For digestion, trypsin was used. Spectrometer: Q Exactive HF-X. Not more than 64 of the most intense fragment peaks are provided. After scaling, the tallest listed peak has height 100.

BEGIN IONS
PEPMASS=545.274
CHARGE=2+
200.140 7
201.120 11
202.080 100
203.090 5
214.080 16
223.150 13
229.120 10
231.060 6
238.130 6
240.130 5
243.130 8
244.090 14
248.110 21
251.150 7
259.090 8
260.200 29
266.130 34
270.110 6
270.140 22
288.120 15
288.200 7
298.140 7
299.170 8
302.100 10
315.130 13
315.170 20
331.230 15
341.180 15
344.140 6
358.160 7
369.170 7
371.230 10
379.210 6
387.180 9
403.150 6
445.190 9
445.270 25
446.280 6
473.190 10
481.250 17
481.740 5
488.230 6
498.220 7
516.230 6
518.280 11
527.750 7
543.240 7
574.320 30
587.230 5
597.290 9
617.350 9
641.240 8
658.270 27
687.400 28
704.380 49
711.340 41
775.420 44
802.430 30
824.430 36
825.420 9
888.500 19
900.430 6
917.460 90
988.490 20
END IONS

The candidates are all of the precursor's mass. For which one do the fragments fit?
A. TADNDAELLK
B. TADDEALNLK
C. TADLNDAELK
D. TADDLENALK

Select D (TADDLENALK). The b and y ions that match come to 5 for A, 7 for B, 5 for C and 11 for D.

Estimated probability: 99%
Annotated peaks: y2 at 260.200, b3-H2O at 270.110, b3 at 288.120, internal NAL at 299.170, internal ADD at 302.100, internal ENA at 315.130, y3 at 331.230, internal DLE at 358.160, b4 at 403.150, y4 at 445.270, internal DDLE at 473.190, b5-H2O at 498.220, b5 at 516.230, y5 at 574.320, y6 at 687.400, y7 at 802.430, y8-NH3 at 900.430, y8 at 917.460, y9 at 988.490